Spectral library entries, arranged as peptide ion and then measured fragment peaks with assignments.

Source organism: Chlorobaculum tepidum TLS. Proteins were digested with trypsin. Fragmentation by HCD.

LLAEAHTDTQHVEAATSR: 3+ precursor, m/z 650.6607
634.32: 1.000 <y6>
733.38: 0.786 <y7>
199.18: 0.638 <a2>
227.18: 0.497 <b2>
862.40: 0.471 <y16 2+>
726.85: 0.447 <y13 2+>
870.44: 0.381 <y8>
1315.62: 0.378 <y12>
575.27: 0.329 <y16 3+>
505.27: 0.317 <y5>
633.29: 0.285
836.40: 0.267 <b16-NH3 2+>
1080.53: 0.256 <b10>
842.32: 0.232
586.32: 0.207
609.29: 0.206 <b11 2+>
1099.55: 0.192 <y10>
209.10: 0.173 <int(AH)>
1214.58: 0.169 <y11>
1014.41: 0.169
355.16: 0.167
658.82: 0.157 <b12 2+>
718.34: 0.155 <y13-NH3 2+>
1935.58: 0.154
587.31: 0.151
298.21: 0.151 <b3>
717.84: 0.150 <y13-H2O 2+>
607.79: 0.148 <y11 2+>
471.67: 0.146
817.88: 0.143 <y15-H2O 2+>
319.36: 0.143
782.40: 0.138
383.16: 0.137
762.87: 0.136 <y14 2+ M+1>
654.28: 0.135
423.38: 0.129
230.97: 0.126
835.39: 0.126
762.37: 0.123 <y14 2+>
482.20: 0.123 <int(DTQH)>
How sure: 99%

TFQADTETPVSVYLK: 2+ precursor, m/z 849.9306
221.13: 1.000 <a2>
587.32: 0.978
954.50: 0.964
783.44: 0.574
805.48: 0.553 <y7>
1165.62: 0.460
609.36: 0.299 <y5>
1322.69: 0.283 <y12>
423.26: 0.279 <y3>
847.44: 0.272
906.53: 0.263 <y8>
300.16: 0.261
1229.62: 0.257
249.12: 0.239 <b2>
427.22: 0.223 <int(ETPV)>
573.37: 0.222
1251.65: 0.219 <y11>
377.18: 0.201 <b3>
1035.58: 0.180 <y9>
1136.62: 0.180 <y10>
266.15: 0.179
260.20: 0.167 <y2>
243.13: 0.150
299.16: 0.150
345.21: 0.145
1067.59: 0.144
365.22: 0.137
1236.66: 0.137
631.27: 0.134
1019.49: 0.128
231.10: 0.127
200.10: 0.125
371.23: 0.123
383.19: 0.119
445.21: 0.116
518.19: 0.113
276.13: 0.112
716.87: 0.111 <y13-H2O 2+>
315.13: 0.110 <int(QAD)>
357.18: 0.107
How sure: 99%

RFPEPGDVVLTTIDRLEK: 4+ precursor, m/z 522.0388
530.27: 1.000 <b4>
304.18: 0.812 <b2>
799.37: 0.677 <b7>
975.55: 0.663 <y8>
270.11: 0.525 <int(PGD)>
874.50: 0.471 <y7>
185.16: 0.429 <int(VL-CO)>
502.28: 0.398 <a4>
1088.63: 0.381 <y9>
488.28: 0.317 <y8 2+>
594.35: 0.316 <y10 2+>
445.25: 0.303
558.34: 0.286
423.30: 0.281
213.16: 0.274 <int(VL)>
773.45: 0.229 <y6>
676.35: 0.228
374.22: 0.212
811.40: 0.211
544.82: 0.208 <y9 2+>
310.21: 0.185
215.14: 0.183 <int(LT)>
898.45: 0.182 <b8>
778.44: 0.175 <y14 2+>
314.17: 0.170 <b5 2+>
211.14: 0.166
369.18: 0.163 <int(PGDV)>
729.91: 0.159 <y13 2+>
300.06: 0.158
418.03: 0.151
341.18: 0.151
660.37: 0.144 <y5>
674.34: 0.139
272.12: 0.135 <int(GDV)>
468.25: 0.130 <int(PGDVV)>
197.13: 0.130 <int(LT-H2O)>
361.03: 0.127
185.09: 0.125
533.21: 0.123
301.06: 0.121
How sure: 99%

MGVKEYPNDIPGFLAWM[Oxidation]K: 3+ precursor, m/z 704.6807
965.49: 1.000 <y8>
1034.46: 0.788 <b9>
901.49: 0.760 <y8-CH4SO>
868.94: 0.752
708.34: 0.551 <b6>
483.25: 0.434 <y8 2+>
235.14: 0.406
327.13: 0.399 <int(PND)>
868.44: 0.341 <y7>
721.40: 0.317
834.48: 0.300
804.44: 0.286 <y7-CH4SO>
551.26: 0.269 <y4>
263.14: 0.259
903.42: 0.243
929.46: 0.233
545.28: 0.218 <b5>
480.23: 0.207 <y3>
486.27: 0.205 <int(PGFLA)>
197.13: 0.201
302.15: 0.196 <int(PGF)>
579.63: 0.193
416.23: 0.185 <b4>
672.35: 0.184 <int(PGFLAW)>
600.35: 0.182 <y5-CH4SO>
451.25: 0.181 <y8-CH4SO 2+>
664.35: 0.173 <y5>
743.36: 0.168
415.23: 0.155 <int(IPGF)>
262.14: 0.153
1042.54: 0.152
487.27: 0.151 <y4-CH4SO>
294.15: 0.143 <y2>
820.41: 0.142
1147.54: 0.140 <b10>
811.42: 0.139 <y6>
201.12: 0.131
378.13: 0.130
1003.07: 0.127
755.38: 0.125
How sure: 99%

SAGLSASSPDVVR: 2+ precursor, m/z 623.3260
917.47: 1.000 <y9>
777.37: 0.792
713.37: 0.702
216.10: 0.691 <b3>
759.40: 0.599 <y7>
228.13: 0.569
830.44: 0.471 <y8>
357.18: 0.426
890.45: 0.326
826.45: 0.323
301.19: 0.320 <a4>
955.49: 0.251
1019.49: 0.229
183.11: 0.205
585.33: 0.204 <y5>
672.37: 0.189 <y6>
244.09: 0.175
232.14: 0.170
714.36: 0.160
388.23: 0.157
211.11: 0.157
340.15: 0.151
200.14: 0.149
215.14: 0.132
373.26: 0.125 <y3>
649.31: 0.125
656.35: 0.118
899.46: 0.111 <y9-H2O>
243.13: 0.110
720.35: 0.106
226.08: 0.101
502.27: 0.099
329.18: 0.097 <b4>
240.13: 0.085
407.23: 0.080
312.15: 0.078 <int(PDV)>
425.24: 0.078
559.32: 0.078
1087.57: 0.076 <y11>
1144.51: 0.073
How sure: 99%

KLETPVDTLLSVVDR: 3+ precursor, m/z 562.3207
575.31: 1.000 <y5>
688.40: 0.774 <y6>
884.47: 0.415 <b8>
866.46: 0.349 <b8-H2O>
488.28: 0.310 <y4>
783.42: 0.277 <b7>
997.55: 0.258 <b9>
389.21: 0.256 <y3>
668.40: 0.139 <b6>
472.28: 0.128 <b4>
312.16: 0.108 <int(PVD)>
534.27: 0.108
801.48: 0.100 <y7>
979.54: 0.081 <b9-H2O>
413.20: 0.079 <int(TPVD)>
454.27: 0.074 <b4-H2O>
670.39: 0.068 <y6-H2O>
433.74: 0.068 <b8-H2O 2+>
199.07: 0.062
476.28: 0.059
187.14: 0.058 <int(TL-CO)>
273.12: 0.056 <y2-NH3>
569.33: 0.054 <b5>
395.19: 0.052
201.12: 0.052 <int(LS)>
1017.56: 0.050 <y9>
187.11: 0.049 <int(SV)>
557.31: 0.049 <y5-H2O>
285.17: 0.047 <b5 2+>
433.22: 0.046
290.15: 0.046 <y2>
442.74: 0.041 <b8 2+>
969.55: 0.040
199.18: 0.037
840.45: 0.036
856.47: 0.035 <a8>
371.23: 0.033 <b3>
284.16: 0.032
938.52: 0.031
215.14: 0.031 <int(TL)>
How sure: 99%